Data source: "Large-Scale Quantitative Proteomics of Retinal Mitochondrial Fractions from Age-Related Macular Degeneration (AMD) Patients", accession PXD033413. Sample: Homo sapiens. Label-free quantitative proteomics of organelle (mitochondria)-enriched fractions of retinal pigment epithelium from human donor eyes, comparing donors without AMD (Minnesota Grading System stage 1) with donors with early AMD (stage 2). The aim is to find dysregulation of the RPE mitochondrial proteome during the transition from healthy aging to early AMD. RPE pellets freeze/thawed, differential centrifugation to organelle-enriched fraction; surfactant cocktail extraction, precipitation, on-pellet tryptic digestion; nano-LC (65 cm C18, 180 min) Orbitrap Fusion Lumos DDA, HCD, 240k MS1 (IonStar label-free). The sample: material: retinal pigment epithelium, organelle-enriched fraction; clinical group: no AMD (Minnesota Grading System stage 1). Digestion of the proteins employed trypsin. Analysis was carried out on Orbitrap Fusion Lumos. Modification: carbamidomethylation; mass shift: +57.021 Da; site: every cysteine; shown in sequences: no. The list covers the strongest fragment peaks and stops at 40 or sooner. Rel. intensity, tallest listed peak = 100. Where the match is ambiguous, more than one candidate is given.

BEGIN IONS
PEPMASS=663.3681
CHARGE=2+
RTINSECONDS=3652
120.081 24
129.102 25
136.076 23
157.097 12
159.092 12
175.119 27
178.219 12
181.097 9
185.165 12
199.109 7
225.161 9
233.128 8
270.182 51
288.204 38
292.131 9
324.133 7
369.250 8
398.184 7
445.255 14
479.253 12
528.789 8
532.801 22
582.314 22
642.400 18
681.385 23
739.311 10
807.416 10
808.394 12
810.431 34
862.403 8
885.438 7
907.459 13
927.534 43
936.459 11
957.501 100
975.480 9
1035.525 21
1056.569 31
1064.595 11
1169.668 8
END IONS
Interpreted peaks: 175.12 y1; 445.26 y4; 582.31 y5; 681.39 y6; 810.43 y7; 957.50 y8; 479.25 y8^2+; 1056.57 y9; 528.79 y9^2+; 1169.67 y10; 157.10 b2; 270.18 b3; 369.25 b4; 1035.53 b10-NH3; 129.10 a2; 120.08 F immonium
What it could be:
- GVLVFEVHNGVR (99%)
Mods: none | Chemical formula: C60H96N18O16 | Calculated monoisotopic mass: 1324.7252 Da | Precursor mass error: -2.7 ppm | Matched intensity: 56% | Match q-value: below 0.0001 | Protein: Tyrosine-protein phosphatase non-receptor type 13 (PTPN13, Q12923) | Position in protein: 801-812 | Organism: Homo sapiens | Neutral mass: 1324.722 Da